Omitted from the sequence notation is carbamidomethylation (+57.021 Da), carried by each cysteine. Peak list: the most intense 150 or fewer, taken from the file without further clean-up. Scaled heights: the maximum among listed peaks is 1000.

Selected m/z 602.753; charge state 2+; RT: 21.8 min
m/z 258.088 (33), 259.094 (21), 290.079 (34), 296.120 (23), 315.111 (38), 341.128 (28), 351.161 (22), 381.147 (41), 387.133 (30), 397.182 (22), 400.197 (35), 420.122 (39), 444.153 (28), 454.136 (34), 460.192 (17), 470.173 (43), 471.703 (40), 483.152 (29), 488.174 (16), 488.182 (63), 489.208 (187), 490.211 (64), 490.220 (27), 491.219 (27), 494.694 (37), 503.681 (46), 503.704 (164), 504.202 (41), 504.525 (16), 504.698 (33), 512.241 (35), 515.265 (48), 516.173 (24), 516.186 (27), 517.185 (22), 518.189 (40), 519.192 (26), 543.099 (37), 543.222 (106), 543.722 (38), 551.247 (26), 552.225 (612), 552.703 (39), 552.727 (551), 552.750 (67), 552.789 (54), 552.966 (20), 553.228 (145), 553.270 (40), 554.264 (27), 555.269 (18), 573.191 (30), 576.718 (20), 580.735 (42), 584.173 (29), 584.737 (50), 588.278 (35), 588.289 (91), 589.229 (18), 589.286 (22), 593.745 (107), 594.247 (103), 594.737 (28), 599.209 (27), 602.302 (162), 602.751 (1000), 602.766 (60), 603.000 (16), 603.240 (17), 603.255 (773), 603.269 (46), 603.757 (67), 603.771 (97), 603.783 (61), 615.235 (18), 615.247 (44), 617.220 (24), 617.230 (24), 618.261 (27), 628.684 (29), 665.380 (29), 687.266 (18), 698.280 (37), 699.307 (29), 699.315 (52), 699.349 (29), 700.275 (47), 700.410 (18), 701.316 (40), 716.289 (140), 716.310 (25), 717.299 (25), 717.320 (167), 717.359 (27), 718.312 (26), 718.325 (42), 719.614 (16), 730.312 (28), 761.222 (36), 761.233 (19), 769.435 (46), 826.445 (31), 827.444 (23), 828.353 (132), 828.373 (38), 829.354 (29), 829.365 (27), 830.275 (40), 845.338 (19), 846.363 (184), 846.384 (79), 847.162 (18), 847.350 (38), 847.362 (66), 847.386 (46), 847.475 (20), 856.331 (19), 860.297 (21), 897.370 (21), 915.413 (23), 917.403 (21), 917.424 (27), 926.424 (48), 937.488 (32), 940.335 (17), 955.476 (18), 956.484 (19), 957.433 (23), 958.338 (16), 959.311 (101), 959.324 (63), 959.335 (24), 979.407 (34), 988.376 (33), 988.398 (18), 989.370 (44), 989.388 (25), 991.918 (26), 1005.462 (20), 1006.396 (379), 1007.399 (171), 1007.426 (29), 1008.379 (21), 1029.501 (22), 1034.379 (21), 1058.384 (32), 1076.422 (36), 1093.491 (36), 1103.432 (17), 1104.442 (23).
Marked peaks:
489.21,y3
588.28,y4
717.32,y5
846.36,y6
1006.40,y7
503.70,y7^2
1103.43,y8
552.23,y8^2
488.18,b4
617.22,b5
716.29,b6
959.32,b7
1058.38,b8
699.32,y5-18
828.35,y6-18
988.38,y7-18
989.37,y7-17
494.69,y7-18^2
543.22,y8-18^2
341.13,b3-18
470.17,b4-18
599.21,b5-18
698.28,b6-18
589.23,a5
593.75,parent-18^2
602.75,parent^2
258.09,int. PC
259.09,int. EE
290.08,int. CE
387.13,int. PCE
516.17,int. PCEE
518.19,int. CEEV
615.25,int. PCEEV
490.21,y3 isotope
491.22,y3 2nd isotope
504.20,y7^2 isotope
504.70,y7^2 2nd isotope
519.19,int. CEEV isotope
543.72,y8-18^2 isotope
552.73,y8^2 isotope
589.29,y4 isotope
594.25,parent-18^2 isotope
717.30,b6 isotope
718.33,y5 isotope
829.35,y6-18 isotope
989.39,y7-18 isotope
1007.40,y7 isotope
ID: TPCEEVY[+79.9663]VK, probability 0.99
PTMs: phosphorylation on Y7 | Elemental formula: C49H78N11O20PS | Backbone bonds with an ion: 8 of 8 | Source protein: Filamin-C (FLNC, Q14315) | Species: Homo sapiens | Observed mass: 1203.491 Da | Stretches of unproven order: none

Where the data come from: The sample was taken from Homo sapiens. Conditions of this sample: strain: HEK293T; material: cell lysate; extract: TiO2 phosphopeptide enrichment. Protein digestion was performed with trypsin.